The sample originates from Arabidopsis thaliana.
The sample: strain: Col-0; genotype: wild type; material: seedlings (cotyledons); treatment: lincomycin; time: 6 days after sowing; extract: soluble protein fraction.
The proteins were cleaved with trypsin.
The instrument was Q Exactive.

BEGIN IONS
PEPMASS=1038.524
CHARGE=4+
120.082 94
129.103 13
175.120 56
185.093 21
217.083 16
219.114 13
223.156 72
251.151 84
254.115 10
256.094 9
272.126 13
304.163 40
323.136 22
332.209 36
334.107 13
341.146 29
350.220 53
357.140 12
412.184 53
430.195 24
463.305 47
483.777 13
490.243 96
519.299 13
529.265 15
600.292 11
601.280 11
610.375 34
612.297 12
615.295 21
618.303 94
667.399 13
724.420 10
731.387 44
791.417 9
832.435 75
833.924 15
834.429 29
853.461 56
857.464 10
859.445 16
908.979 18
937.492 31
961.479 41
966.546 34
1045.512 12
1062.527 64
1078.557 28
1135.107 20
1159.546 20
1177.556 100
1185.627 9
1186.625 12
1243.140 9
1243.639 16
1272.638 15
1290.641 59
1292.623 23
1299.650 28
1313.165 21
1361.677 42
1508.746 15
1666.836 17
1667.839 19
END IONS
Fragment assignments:
- 120.082: immonium F
- 175.120: y1
- 217.083: int(TD)
- 219.114: int(FA)
- 223.156: a2
- 251.151: b2
- 304.163: y2
- 332.209: b3-H2O
- 334.107: int(AM[+15.9949]D)
- 350.220: b3
- 463.305: b4
- 483.777: b9²⁺
- 490.243: y3
- 519.299: b10²⁺
- 600.292: y4-H2O
- 601.280: y4-NH3
- 610.375: b5
- 618.303: y4
- 667.399: b6
- 724.420: b7
- 731.387: y5
- 832.435: y6
- 853.461: b8
- 859.445: b16²⁺
- 908.979: b17²⁺
- 937.492: b18²⁺
- 961.479: y7
- 966.546: b9
- 1062.527: y8
- 1078.557: b21²⁺
- 1135.107: b22²⁺
- 1159.546: y9-H2O
- 1177.556: y9
- 1185.627: b23²⁺
- 1243.140: b24²⁺
- 1243.639: b24²⁺ M+1
- 1272.638: y10-H2O
- 1290.641: y10
- 1299.650: b12
- 1313.165: b26-H2O²⁺
- 1361.677: y11
- 1508.746: y12
Candidates, best first:
  HIVIFGGEIAM[+15.9949]DPLAHVGPGQLTDGTFALDTETLQWER	very high
Modified residues: oxidation on M11; Bond coverage: 29 of 37; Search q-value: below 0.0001; Precursor neutral mass: 4150.067 Da; Order not fixed by the main ion series: H1-I2, M11-D12, P13-H16, P19-Q21, G25-T26